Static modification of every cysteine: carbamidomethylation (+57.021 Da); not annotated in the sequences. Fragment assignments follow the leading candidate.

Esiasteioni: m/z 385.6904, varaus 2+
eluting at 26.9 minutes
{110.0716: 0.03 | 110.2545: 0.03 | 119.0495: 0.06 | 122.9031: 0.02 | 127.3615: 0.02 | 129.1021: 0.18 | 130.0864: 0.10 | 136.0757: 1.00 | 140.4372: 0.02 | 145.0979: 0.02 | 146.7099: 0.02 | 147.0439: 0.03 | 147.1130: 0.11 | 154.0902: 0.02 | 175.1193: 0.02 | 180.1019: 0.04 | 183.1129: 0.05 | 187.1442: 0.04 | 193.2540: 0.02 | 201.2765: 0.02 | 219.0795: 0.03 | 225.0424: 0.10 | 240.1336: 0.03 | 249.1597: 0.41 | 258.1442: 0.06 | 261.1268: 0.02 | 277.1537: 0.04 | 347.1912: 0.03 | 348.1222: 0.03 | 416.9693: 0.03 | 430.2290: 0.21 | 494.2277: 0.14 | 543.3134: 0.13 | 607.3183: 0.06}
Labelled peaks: y1-H2O = 129.1021; y1-NH3 = 130.0864; immonium Y = 136.0757; y1 = 147.1130; a2 = 249.1597; LM[Oxidation] internal = 261.1268; b2 = 277.1537; y3 = 347.1912; M[Oxidation]EA internal = 348.1222; y4-CH4SO = 430.2290; y4 = 494.2277; y5-CH4SO = 543.3134; y5 = 607.3183
Leading candidate: YLM[Oxidation]EAK
Probability correct: 0.95
Calculated mass: 769.3680 Da | Mass error: -2.3 ppm | Residues whose order the peaks leave open: E4-A5

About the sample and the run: The sample comes from Homo sapiens. Fragment ions were generated by HCD.